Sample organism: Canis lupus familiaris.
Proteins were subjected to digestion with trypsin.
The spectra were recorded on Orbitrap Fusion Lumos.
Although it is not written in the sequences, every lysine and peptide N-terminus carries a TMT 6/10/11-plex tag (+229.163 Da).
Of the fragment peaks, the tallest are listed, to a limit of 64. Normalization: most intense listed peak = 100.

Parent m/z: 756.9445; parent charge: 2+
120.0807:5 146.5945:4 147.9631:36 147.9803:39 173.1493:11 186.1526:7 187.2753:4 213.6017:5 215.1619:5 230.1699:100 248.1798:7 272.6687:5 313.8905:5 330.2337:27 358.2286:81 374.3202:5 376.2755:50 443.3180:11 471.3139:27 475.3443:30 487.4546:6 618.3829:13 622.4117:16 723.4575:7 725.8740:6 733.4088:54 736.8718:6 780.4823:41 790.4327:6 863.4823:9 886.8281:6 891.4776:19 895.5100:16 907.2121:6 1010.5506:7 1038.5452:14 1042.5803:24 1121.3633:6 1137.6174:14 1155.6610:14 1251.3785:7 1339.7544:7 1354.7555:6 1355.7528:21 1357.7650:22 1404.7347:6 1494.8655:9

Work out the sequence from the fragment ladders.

Precursor (2+) at m/z 756.9445: neutral mass 1511.874 Da.

y series | from C-terminus | start H2O + H+ (19.018):
y1 376.2755: +357.2577 = K(+229.16)
y2 475.3443: +99.0688 = V
y3 622.4117: +147.0674 = F
y 1042.5803: +420.1686 = residues left unassigned
y 1155.6610: +113.0807 = L/I
MH+ - last y ion: 357.22 = Q with the terminal +229.16

Start at 1.007 (a proton) and follow the b series from the N-terminus:
b1 358.2286: +357.2213 = Q with the terminal +229.16
b2 471.3139: +113.0853 = L/I
b 891.4776: +420.1637 = residues left unassigned
b 1038.5452: +147.0676 = F
b 1137.6174: +99.0722 = V
End of the b ladder to MH+ - H2O: 357.25 = K(+229.16)

So far the sequence reads QL<420.1637>FVK, with masses in place of the unread parts. Each L may be isoleucine.

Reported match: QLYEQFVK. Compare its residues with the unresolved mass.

Gap 420.1637 -> YEQ (420.164)
The peptide's calculated mass is 1511.875 Da.

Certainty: 0.95
Fragment assignments:
120.0807	immonium F
230.1699	whole tag
330.2337	a1
358.2286	b1
376.2755	y1
443.3180	a2
471.3139	b2
475.3443	y2
622.4117	y3
863.4823	a5
891.4776	b5
1010.5506	a6
1038.5452	b6
1042.5803	y6
1137.6174	b7
1155.6610	y7